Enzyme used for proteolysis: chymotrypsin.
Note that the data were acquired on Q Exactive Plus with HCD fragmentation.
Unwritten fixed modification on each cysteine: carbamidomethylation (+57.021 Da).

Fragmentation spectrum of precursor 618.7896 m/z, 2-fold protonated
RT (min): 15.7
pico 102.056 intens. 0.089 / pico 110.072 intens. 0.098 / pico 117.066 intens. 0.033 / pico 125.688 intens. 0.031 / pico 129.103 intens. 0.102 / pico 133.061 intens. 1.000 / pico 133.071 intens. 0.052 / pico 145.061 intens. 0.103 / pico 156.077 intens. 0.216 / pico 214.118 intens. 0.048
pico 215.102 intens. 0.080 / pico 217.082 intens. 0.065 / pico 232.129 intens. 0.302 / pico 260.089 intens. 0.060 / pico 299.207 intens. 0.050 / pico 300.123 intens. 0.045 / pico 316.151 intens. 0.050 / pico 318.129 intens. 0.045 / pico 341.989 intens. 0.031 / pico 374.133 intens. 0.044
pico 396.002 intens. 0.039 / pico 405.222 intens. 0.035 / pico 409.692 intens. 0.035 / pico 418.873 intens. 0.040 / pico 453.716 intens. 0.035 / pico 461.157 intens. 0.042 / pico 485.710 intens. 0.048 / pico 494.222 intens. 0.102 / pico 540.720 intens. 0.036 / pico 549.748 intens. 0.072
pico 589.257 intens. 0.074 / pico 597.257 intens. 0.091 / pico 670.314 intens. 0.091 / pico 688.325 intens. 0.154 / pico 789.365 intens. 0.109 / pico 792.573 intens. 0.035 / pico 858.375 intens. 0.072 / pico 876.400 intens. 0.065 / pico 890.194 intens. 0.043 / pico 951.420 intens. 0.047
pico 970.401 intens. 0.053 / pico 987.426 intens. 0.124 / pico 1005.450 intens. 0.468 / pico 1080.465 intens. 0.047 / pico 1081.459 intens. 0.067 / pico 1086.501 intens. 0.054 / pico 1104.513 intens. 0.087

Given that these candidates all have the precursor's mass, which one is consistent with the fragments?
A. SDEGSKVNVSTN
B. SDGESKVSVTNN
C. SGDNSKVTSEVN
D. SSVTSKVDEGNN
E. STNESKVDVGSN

Selected: C, SGDNSKVTSEVN. Matches (b and y ions) = 2 for A, 3 for B, 12 for C, 2 for D and 2 for E.

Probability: 0.99
Ion assignments:
  102.056 imm. E
  117.066 a2
  133.061 y1
  145.061 b2
  214.118 y2-H2O
  215.102 y2-NH3
  217.082 internal-SE
  232.129 y2
  260.089 b3
  316.151 internal-SEV
  318.129 internal-TSE
  374.133 b4
  461.157 b5
  494.222 b10-H2O(2+)
  589.257 b6
  670.314 b7-H2O
  688.325 b7
  789.365 b8
  876.400 b9
  987.426 b10-H2O
  1005.450 b10
  1086.501 b11-H2O
  1104.513 b11